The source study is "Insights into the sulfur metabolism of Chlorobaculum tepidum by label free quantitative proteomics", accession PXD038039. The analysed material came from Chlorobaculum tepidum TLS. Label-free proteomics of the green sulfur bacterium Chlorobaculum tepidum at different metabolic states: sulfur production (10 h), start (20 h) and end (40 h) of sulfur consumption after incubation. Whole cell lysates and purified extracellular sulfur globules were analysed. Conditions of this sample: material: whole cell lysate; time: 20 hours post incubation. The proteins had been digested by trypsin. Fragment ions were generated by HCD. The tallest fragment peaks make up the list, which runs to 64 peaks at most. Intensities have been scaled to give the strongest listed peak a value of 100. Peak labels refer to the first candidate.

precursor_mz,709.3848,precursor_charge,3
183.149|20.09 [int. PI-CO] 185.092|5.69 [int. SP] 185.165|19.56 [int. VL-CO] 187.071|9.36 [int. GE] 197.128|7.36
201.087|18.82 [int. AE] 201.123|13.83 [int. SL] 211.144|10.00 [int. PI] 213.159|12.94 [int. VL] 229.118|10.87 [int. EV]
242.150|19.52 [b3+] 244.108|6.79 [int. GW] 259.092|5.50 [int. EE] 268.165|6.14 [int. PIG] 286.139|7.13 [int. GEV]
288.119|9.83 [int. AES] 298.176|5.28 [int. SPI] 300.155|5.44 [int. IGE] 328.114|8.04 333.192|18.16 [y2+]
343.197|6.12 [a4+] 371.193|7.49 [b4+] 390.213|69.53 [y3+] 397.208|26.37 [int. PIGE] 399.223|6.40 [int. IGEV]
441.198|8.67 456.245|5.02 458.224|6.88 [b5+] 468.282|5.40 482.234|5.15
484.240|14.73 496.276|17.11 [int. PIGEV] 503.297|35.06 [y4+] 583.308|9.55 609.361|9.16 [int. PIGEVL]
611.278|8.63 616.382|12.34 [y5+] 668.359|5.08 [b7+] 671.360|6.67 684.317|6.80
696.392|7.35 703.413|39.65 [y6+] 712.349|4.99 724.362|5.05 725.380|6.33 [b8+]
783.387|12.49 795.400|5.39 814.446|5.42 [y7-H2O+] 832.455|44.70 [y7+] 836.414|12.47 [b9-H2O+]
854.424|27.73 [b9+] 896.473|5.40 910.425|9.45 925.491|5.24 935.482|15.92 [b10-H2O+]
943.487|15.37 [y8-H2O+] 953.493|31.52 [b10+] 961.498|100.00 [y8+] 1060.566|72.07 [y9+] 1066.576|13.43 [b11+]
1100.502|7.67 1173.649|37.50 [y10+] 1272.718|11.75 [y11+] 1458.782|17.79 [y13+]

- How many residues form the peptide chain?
  Its length is 20 residues.

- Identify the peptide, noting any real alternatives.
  {"GLAESPIGEVLVEESLIGWK": "high, 99%"}

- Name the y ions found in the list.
  y2, y3, y4, y5, y6, y7, y8, y9, y10, y11 and y13.